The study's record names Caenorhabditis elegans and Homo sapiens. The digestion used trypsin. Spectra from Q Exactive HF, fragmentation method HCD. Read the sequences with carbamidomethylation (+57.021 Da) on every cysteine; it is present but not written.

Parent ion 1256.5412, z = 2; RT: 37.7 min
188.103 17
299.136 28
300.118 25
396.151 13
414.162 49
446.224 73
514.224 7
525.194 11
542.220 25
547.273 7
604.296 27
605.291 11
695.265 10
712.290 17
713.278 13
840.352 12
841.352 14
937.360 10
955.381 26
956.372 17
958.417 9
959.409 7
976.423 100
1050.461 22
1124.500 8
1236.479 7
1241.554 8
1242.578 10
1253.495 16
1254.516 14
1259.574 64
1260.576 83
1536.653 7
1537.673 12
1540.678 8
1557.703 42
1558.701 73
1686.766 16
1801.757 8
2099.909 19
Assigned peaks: 446.224 [y4]; 547.273 [y5]; 604.296 [y6]; 976.423 [y10]; 1259.574 [y13]; 1557.703 [y16]; 414.162 [b5]; 712.290 [b8]; 955.381 [b11]; 1253.495 [b14]; 1536.653 [b17]; 958.417 [y10-H2O]; 1241.554 [y13-H2O]; 1540.678 [y16-NH3]; 396.151 [b5-H2O]; 695.265 [b8-NH3]; 937.360 [b11-H2O]; 1236.479 [b14-NH3]; 299.136 [internal P[Oxidation]GQ]; 300.118 [internal P[Oxidation]GE]; 542.220 [internal P[Oxidation]GQDGA]; 1260.576 [y13 iso1]; 1558.701 [y16 iso1]
Ranking:
1) GGP[Oxidation]GEP[Oxidation]GQDGAP[Oxidation]GQP[Oxidation]GLP[Oxidation]GSDGTP[Oxidation]GEK - very low, 35%
Neutral mass: 2511.068 Da